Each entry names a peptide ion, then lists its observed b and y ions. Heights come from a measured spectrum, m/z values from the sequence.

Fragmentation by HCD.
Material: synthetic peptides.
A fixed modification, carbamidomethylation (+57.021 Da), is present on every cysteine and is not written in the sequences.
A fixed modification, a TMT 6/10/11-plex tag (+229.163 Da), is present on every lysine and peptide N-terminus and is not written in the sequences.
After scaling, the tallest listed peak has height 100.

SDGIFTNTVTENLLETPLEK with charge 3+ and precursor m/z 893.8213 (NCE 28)
358.231 14 y4 2+
376.276 11 y1
408.755 9 y5 2+
432.229 3 b2
505.318 9 y2
602.335 10 b4
618.402 4 y3
715.455 100 y4
749.403 11 b5
816.503 49 y5
850.451 9 b6
945.545 41 y6
964.494 9 b7
1058.630 31 y7
1065.541 10 b8
1164.610 33 b9
1171.714 2 y8
1265.657 6 b10
1285.756 4 y9
1394.700 6 b11
1508.743 6 b12
1621.827 3 b13

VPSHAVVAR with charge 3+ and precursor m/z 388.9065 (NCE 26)
175.119 17 y1
246.156 4 y2
325.695 75 b4 2+
326.698 21 y6 2+
329.239 21 b1
345.224 26 y3
361.213 43 b5 2+
410.748 9 b6 2+
418.741 9 y8 2+
426.291 2 b2
444.293 69 y4
460.282 4 b7 2+
513.323 71 b3
515.330 100 y5
650.382 3 b4
652.389 4 y6
721.419 2 b5
739.421 2 y7
836.474 3 y8

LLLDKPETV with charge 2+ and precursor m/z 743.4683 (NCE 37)
219.134 4 y2
343.254 100 b1
445.229 10 y4
456.338 56 b2
521.357 42 b5 2+
569.422 22 b3
569.884 4 b6 2+
634.405 32 b7 2+
684.449 75 b4
684.929 10 b8 2+
802.487 44 y5
917.514 10 y6
1030.598 11 y7
1041.707 2 b5
1143.682 12 y8

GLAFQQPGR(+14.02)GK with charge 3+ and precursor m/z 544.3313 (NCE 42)
287.192 26 b1
302.211 4 y3 2+
376.276 12 y1
379.248 11 y5 2+
400.276 36 b2
433.297 55 y2
471.313 100 b3
507.306 4 y7 2+
616.359 13 y9 2+
618.381 60 b4
672.901 6 y10 2+
746.440 42 b5
757.488 15 y5
874.498 17 b6
1013.605 5 y7

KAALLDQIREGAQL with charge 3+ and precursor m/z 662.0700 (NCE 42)
132.102 11 y1
260.160 3 y2
294.218 35 b1 2+
329.736 52 b2 2+
365.255 100 b3 2+
421.797 46 b4 2+
478.339 18 b5 2+
535.852 65 b6 2+
587.428 7 b1
599.882 30 b7 2+
628.354 1 y11 2+
656.424 5 b8 2+
658.465 6 b2
673.363 7 y6
729.502 7 b3
786.447 4 y7
827.506 2 b11 2+
842.586 4 b4
863.025 1 b12 2+
914.505 27 y8
955.670 2 b5
1029.532 12 y9
1070.697 5 b6
1142.616 8 y10
1198.756 1 b7
1255.700 4 y11
1326.738 3 y12
1397.775 3 y13

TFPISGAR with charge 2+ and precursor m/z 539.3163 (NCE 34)
175.119 95 y1
246.156 4 y2
303.178 8 y3
331.218 69 b1
390.210 11 y4
478.286 100 b2
503.294 6 y5
575.339 7 b3
600.346 79 y6
688.423 46 b4
747.415 56 y7
775.455 31 b5
832.477 32 b6
903.514 33 b7

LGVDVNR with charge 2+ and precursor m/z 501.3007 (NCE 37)
175.119 42 y1
289.162 3 y2
343.254 15 b1
388.230 67 y3
400.276 12 b2
499.344 14 b3
503.257 4 y4
602.326 2 y5
614.371 100 b4
659.347 25 y6
713.440 14 b5
827.482 18 b6

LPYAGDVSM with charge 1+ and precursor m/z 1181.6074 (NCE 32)
237.090 2 y2
343.254 100 b1
440.307 11 b2
579.244 3 y6
603.370 31 b3
674.407 28 b4
731.429 9 b5
742.308 2 y7
839.360 48 y8
846.456 95 b6
945.524 22 b7
1032.556 14 b8

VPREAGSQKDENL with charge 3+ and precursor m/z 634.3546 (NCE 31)
246.145 20 y2
291.700 30 b3 2+
329.239 100 b1
356.221 40 b4 2+
391.740 20 b5 2+
463.766 20 b7 2+
527.796 20 b8 2+
786.913 100 y12 2+
828.459 10 b11 2+
847.472 10 y5

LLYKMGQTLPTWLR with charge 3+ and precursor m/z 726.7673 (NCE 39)
175.119 100 y1
288.203 8 y2
343.254 72 b1
456.338 44 b2
474.282 8 y3
488.833 44 b4 2+
554.354 24 b5 2+
575.330 4 y4
582.864 20 b6 2+
619.402 16 b3
646.894 36 b7 2+
672.383 52 y5
697.418 76 b8 2+
753.960 76 b9 2+
780.450 16 y11 2+
785.467 16 y6
853.010 24 b11 2+
861.982 24 y12 2+
886.515 12 y7
918.524 36 y13 2+
1002.591 12 b13 2+
1014.573 4 y8
1071.595 20 y9
1202.635 12 y10

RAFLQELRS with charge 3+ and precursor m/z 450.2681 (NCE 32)
106.050 4 y1
193.639 8 b1 2+
229.158 4 b2 2+
262.151 4 y2
302.692 7 b3 2+
316.672 1 y5 2+
359.234 8 b4 2+
375.235 43 y3
386.271 1 b1
423.263 37 b5 2+
487.785 100 b6 2+
504.278 30 y4
544.327 26 b7 2+
604.377 3 b3
632.336 45 y5
717.461 4 b4
745.420 11 y6
845.519 2 b5
892.489 5 y7
963.526 4 y8
974.562 4 b6

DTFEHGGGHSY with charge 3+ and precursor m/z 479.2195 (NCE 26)
182.081 28 y1
269.113 55 y2
345.197 13 b1
357.651 35 y7 2+
406.172 4 y3
422.173 3 y8 2+
430.211 52 b5 2+
446.245 19 b2
458.722 15 b6 2+
463.194 2 y4
487.232 12 b7 2+
515.743 47 b8 2+
520.215 7 y5
546.231 8 y10 2+
577.237 57 y6
584.273 94 b9 2+
593.313 38 b3
627.789 22 b10 2+
714.295 16 y7
722.356 100 b4
843.338 1 y8
859.415 6 b5
916.436 2 b6
973.458 2 b7
1030.479 11 b8

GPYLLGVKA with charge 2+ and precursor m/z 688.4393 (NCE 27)
287.192 46 b1
384.244 3 b2
447.313 35 y2
545.347 14 y8 2+
546.381 9 y3
547.308 11 b3
603.403 57 y4
643.915 100 b8 2+
660.392 41 b4
716.487 37 y5
773.476 32 b5
829.571 7 y6
830.497 5 b6
929.566 13 b7
1089.687 16 y8

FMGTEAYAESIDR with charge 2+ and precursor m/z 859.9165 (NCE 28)
175.119 100 y1
377.239 63 b1
490.262 44 y4
508.279 32 b2
565.301 7 b3
666.348 11 b4
690.342 8 y6
795.391 37 b5
866.428 33 b6
924.442 28 y8
1029.491 22 b7
1053.485 6 y9
1100.528 16 b8
1154.532 7 y10
1211.554 30 y11
1229.571 31 b9
1316.603 10 b10
1342.594 36 y12
1544.714 35 b12